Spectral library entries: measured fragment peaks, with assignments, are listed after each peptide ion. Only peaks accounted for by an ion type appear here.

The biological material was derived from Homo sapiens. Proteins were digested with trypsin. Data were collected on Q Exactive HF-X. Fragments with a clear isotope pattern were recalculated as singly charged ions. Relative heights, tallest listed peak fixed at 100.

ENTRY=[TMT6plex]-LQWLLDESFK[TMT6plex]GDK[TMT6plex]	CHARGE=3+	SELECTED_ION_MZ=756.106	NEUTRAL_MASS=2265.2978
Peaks
101.071 / 6 [immonium Q]
120.081 / 10 [immonium F]
159.092 / 5 [immonium W]
230.170 / 100 [cleaved tag]
315.259 / 13 [a1+]
343.254 / 24 [b1+]
376.276 / 59 [y1+]
471.313 / 23 [b2+]
548.324 / 11 [y3+]
657.392 / 7 [b3+]
770.477 / 10 [b4+]
998.589 / 11 [b6+]
1139.682 / 12 [y6+]
1268.726 / 19 [y7+]
1383.751 / 7 [y8+]
1496.837 / 8 [y9+]
1609.921 / 9 [y10+]
1796.001 / 8 [y11+]
1891.041 / 8 [b12+]
2266.305 / 77 [parent+]
Match probability: 99%

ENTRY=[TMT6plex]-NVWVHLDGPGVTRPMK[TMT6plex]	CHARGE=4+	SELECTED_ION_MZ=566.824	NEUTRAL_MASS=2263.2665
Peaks
110.071 / 100 [immonium H]
159.092 / 18 [immonium W]
230.170 / 41 [cleaved tag]
344.213 / 6 [b1+]
376.276 / 49 [y1+]
415.286 / 5 [a2+]
443.281 / 25 [b2+]
601.366 / 7 [a3+]
604.370 / 12 [y3+]
629.362 / 37 [b3+]
728.430 / 26 [b4+]
865.488 / 8 [b5+]
1114.662 / 7 [y8+]
1132.639 / 10 [parent++]
1171.682 / 52 [y9+]
1286.710 / 27 [y10+]
1399.791 / 19 [y11+]
1536.858 / 10 [y12+]
Match probability: 99%